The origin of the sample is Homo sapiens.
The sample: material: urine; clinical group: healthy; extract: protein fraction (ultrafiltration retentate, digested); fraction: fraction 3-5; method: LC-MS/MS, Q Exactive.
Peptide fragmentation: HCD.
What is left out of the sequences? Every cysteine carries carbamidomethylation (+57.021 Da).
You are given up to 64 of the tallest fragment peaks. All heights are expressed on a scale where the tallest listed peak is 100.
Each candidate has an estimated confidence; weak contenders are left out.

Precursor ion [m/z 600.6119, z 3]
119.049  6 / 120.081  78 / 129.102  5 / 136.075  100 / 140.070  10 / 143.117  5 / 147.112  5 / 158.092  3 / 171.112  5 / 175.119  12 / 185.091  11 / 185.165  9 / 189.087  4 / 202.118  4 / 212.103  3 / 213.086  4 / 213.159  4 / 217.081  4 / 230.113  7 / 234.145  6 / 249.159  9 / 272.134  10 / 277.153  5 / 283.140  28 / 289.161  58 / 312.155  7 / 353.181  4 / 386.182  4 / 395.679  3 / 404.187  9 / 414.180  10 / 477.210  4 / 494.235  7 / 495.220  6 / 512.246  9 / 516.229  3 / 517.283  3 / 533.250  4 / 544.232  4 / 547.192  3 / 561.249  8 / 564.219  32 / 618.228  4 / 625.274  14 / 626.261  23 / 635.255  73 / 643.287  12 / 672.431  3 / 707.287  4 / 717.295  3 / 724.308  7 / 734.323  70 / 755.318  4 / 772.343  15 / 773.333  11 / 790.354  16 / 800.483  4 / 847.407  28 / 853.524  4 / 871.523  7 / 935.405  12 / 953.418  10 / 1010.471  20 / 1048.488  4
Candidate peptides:
#1 QTPANMFYIVACDNR: 99%
Modifications: only the fixed ones | Elemental formula: C77H118N22O24S2 | Matched intensity: 88% | Protein: Non-secretory ribonuclease (RNASE2, P10153) | Organism: Homo sapiens | Observed mass: 1798.814 Da
Annotation:
immonium F 120.081
immonium Y 136.075
int. VA-CO 143.117
y1-NH3 158.092
int. VA 171.112
y1 175.119
int. IV-CO 185.165
a2 202.118
b2-H2O 212.103
b2-NH3 213.086
int. IV 213.159
b2 230.113
int. YI-CO 249.159
y2-NH3 272.134
int. YI 277.153
int. PAN 283.140
y2 289.161
y3-H2O 386.182
y3 404.187
int. PANM 414.180
b5-H2O 494.235
b5-NH3 495.220
b5 512.246
y4-NH3 547.192
int. PANMF 561.249
y4 564.219
y5-NH3 618.228
b6-H2O 625.274
b6-NH3 626.261
y5 635.255
b6 643.287
y6-NH3 717.295
int. PANMFY 724.308
y6 734.323
b7-H2O 772.343
b7-NH3 773.333
b7 790.354
y7 847.407
b8-H2O 935.405
b8 953.418
y8 1010.471
b9-H2O 1048.488